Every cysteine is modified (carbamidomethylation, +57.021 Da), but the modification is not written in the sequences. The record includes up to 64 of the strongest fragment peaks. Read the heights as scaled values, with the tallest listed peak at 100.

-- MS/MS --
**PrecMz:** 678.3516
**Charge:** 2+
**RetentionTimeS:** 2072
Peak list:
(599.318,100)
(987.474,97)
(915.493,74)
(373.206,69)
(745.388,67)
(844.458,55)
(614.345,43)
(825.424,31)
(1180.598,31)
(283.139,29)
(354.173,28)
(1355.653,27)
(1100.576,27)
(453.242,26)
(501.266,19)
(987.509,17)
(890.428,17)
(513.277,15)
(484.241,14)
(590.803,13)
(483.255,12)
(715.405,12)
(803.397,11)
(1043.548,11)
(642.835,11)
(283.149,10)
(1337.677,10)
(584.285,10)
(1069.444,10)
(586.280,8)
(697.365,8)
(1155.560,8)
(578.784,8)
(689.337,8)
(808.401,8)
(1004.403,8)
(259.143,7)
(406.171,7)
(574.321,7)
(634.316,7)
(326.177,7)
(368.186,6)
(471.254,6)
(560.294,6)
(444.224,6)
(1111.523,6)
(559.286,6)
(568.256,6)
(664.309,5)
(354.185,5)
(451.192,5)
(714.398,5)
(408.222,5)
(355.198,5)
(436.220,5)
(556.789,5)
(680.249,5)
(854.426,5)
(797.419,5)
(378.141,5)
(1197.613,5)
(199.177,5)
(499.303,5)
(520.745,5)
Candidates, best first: {"ASPGQAVMLQPEK": "99%"}
PTMs: none
Chemical formula: C58H98N16O19S
Calculated mass: 1354.6915 Da
Explained intensity: 60%
Observed mass: 1354.689 Da
Fragment ions:
283.139	internal PGQ
354.173	internal PGQA
355.198	y3-18
373.206	y3
453.242	internal PGQAV
483.255	y4-18
484.241	y4-17
501.266	y4
513.277	y9-18^2
584.285	internal PGQAVM
590.803	y11-17^2
599.318	y11^2
614.345	y5
634.316	y12-17^2
642.835	y12^2
745.388	y6
844.458	y7
915.493	y8
1043.548	y9
1100.576	y10
1180.598	y11-17
1197.613	y11

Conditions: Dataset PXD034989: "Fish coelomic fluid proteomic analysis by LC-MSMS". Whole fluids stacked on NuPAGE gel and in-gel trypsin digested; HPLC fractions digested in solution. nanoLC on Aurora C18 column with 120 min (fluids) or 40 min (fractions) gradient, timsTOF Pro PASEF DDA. Enzyme used for proteolysis: trypsin. Mass spectrometer: timsTOF Pro.